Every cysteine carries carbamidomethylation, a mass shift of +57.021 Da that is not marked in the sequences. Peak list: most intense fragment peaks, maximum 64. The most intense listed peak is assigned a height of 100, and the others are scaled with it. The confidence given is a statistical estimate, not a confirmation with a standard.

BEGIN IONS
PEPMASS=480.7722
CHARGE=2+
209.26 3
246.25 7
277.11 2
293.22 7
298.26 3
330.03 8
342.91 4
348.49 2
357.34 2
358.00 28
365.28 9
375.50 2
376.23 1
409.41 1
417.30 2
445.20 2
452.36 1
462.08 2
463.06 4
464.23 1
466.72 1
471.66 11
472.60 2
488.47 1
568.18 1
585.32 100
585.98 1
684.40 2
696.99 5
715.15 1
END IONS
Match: EFVPLEVK (99%)
PTMs: none
Chemical formula: C46H73N9O13
Monoisotopic mass: 959.5328 Da
Intensity explained: 73%
Backbone bonds with an ion: 3 of 7
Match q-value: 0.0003
Measured neutral mass: 959.530 Da
Order not shown by the fragments: E1-F2, P4-E6, V7-K8
Fragment ions: y2 = 246.25, y5^2 = 293.22, y6^2 = 342.91, y3-H2O = 357.34, b3-H2O or y3-NH3 = 358.00, prec-H2O^2 = 471.66, y5 = 585.32, y6 = 684.40

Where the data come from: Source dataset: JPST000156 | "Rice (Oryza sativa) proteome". Organism(s): Oryza sativa. Conditions of this sample: material: undifferentiated cultured cells; extract: tryptic digest; fraction: IEF fraction 1. The sample was digested using trypsin. Acquired on LTQ Orbitrap. Fragment m/z values are accurate only to about 0.5.